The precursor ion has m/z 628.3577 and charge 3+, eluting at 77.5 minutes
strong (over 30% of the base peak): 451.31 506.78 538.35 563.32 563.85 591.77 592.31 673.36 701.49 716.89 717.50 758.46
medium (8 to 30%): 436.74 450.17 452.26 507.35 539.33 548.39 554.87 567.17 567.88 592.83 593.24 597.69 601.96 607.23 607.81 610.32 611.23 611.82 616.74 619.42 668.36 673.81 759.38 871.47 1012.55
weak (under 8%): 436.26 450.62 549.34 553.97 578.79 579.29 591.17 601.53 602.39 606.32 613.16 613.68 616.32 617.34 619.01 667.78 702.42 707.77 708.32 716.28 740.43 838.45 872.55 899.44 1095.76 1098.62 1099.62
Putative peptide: [+304.2071]-FAASM[+15.9949]ALIGYSK[+304.2071] (99%)
PTMs: a TMTpro tag on the N-terminus, oxidation on M5 and a TMTpro tag on K12 | Molecular formula: C74[13C]14H141N15[15N]4O23S | Calculated monoisotopic mass: 1882.0520 Da | Error: -0.4 ppm | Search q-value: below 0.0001 | Organism: Streptomyces formicae | Measured neutral mass: 1882.051 Da | Residues the ladder does not order: F1-S4, M5-A6
Labelled peaks:
451.31	y_1
538.35	y_2
701.49	y_3
758.46	y_4
871.47	y_5
601.96	y_8 2+
899.44	b_6
450.17	b_6 2+
1012.55	b_7
506.78	b_7 2+
563.32	b_8 2+
591.77	b_9 2+
673.36	b_10 2+
740.43	y_4-H2O
716.89	b_11 2+ or y_11 2+
539.33	y_2 iso1
702.42	y_3 iso1
759.38	y_4 iso1
872.55	y_5 iso1

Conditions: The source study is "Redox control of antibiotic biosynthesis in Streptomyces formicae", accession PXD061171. The sample derives from Streptomyces formicae. Sample details: material: whole-cell biomass; medium: SFM agar; time: 5 days growth. Peptides were produced with trypsin as the protease. Fragment spectra were generated by CID and measured on Orbitrap Eclipse. Fragment m/z values are accurate only to about 0.5.